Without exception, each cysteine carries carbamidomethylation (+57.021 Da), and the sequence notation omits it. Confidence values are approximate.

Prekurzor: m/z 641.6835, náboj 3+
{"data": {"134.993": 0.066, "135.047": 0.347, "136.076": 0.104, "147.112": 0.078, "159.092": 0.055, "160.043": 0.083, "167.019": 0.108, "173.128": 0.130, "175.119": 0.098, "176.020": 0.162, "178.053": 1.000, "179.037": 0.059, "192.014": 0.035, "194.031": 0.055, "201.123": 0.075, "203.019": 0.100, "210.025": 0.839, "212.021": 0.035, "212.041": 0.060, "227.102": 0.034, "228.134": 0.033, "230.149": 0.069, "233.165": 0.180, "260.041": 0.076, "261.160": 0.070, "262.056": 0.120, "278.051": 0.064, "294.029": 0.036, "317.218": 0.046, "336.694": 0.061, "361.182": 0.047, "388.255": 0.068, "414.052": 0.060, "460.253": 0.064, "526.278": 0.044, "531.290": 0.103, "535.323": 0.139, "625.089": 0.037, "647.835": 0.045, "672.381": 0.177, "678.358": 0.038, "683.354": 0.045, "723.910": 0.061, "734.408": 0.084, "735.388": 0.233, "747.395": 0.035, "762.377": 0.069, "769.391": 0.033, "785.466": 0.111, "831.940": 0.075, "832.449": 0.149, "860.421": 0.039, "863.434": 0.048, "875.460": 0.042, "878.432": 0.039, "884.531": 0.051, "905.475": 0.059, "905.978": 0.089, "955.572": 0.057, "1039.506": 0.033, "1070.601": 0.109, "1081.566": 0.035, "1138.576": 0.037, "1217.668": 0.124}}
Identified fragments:
233.17: a2
672.38: y6
832.45: y15++ iso1
535.32: y5
1217.67: y11
785.47: y7
1070.60: y10
905.98: y16++ iso1
147.11: y1
831.94: y15++
261.16: b2
388.26: y4
336.69: y6++
723.91: y13++
905.48: y16++
955.57: y9
884.53: y8
317.22: y3
1138.58: b10
1039.51: b9
Plausible peptides:
#1 IFSETKFDAVIHFAGLK (99%)
Modified residues: none
Observed mass: 1922.029 Da
Another precursor seems to contribute: GNSGDQWSDLQGFAVADR (3+), giving y1 175.12, y3 361.18, y4 460.25, y5 531.29, y6 678.36, y8 863.43

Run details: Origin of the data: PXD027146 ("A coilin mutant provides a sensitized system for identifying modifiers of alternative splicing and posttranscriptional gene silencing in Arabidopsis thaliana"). The biological source of the sample is Arabidopsis thaliana. Recorded for this sample: strain: Col-0; material: seedlings; time: 2 weeks old. Peptides were produced with trypsin as the protease. The spectra come from Q Exactive, and fragmentation was by HCD.